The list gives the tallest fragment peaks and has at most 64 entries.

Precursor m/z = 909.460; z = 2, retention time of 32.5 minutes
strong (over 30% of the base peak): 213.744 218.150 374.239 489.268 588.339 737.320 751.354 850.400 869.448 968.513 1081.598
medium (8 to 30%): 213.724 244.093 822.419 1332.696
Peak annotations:
y2 218.150
b3 244.093
y4 374.239
y5 489.268
y6 588.339
b8 737.320
b16 2+ 751.354
b9 850.400
y9 869.448
y10 968.513
y11 1081.598
y14 1332.696
Call: AGDELGGHIVSGHVDGVAK 0.99
Chemical formula: C77H124N24O27 | Calculated mass: 1816.9068 Da | Explained intensity: 88% | Cleavages seen: 10 of 18 | From protein: Riboflavin synthase (SAMN04488557_1925, A0A1I7NF82) | Location: 89-107 | Observed mass: 1816.905 Da | Order not shown by the fragments: A1-D3, E4-L5, G6-H8, S11-H13, A18-K19

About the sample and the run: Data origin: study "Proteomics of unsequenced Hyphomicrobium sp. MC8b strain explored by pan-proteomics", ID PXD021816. The biological material was derived from Hyphomicrobium sp. MC8b. Conditions of this sample: strain: MC8b; material: cells; medium: mineral minimal medium; time: exponential phase; genome: PRJEB40967. Protease for the digest: trypsin. Instrument | Q Exactive HF.